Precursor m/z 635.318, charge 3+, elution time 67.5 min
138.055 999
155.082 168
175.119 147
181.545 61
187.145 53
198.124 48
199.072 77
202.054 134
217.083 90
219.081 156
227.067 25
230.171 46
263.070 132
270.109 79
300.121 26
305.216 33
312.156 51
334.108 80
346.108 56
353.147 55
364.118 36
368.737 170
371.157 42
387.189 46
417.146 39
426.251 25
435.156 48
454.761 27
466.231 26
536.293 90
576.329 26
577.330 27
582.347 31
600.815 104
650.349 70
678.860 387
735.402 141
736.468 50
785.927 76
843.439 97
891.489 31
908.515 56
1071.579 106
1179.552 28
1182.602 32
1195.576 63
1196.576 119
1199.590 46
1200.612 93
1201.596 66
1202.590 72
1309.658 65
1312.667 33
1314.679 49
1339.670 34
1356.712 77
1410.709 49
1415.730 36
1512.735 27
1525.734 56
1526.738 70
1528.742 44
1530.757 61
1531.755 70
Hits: {"AM[+15.9949]DTLGVEYGDK[+304.2071]ER": "firm"}
PTMs: oxidation on M2 and a TMTpro tag on K12
Explained intensity: 47%
Taxon: Mus musculus
Measured neutral mass: 1902.932 Da
Peak assignments: b2-CH4SO+ at 155.082, y1+ at 175.119, b2+ at 219.081, b3-CH4SO+ at 270.109, tag ion at 305.216, b3+ at 334.108, internal M[+15.9949]DT-H2O at 346.108, internal M[+15.9949]DT at 364.118, y3++ at 368.737, b4-CH4SO+ at 371.157, internal DTLG at 387.189, b4-H2O+ at 417.146, y4++ at 426.251, b4+ at 435.156, y5++ at 454.761, y6++ at 536.293, y7++ at 600.815, y8++ at 650.349, y9++ at 678.860, y10++ at 735.402, y3+ at 736.468, y11++ at 785.927, y12++ at 843.439, y5-NH3+ at 891.489, y5+ at 908.515, y6+ at 1071.579, y7-H2O+ at 1182.602, y7+ at 1200.612, y9+ at 1356.712

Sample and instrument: Material from Mus musculus was analysed. Experimental condition: strain: Ts65Dn x B6C3F1 offspring; material: cerebral cortex synaptic fraction; extract: Triton-insoluble synaptic fraction. Proteins were proteolysed with trypsin. Spectra were acquired on Orbitrap Fusion.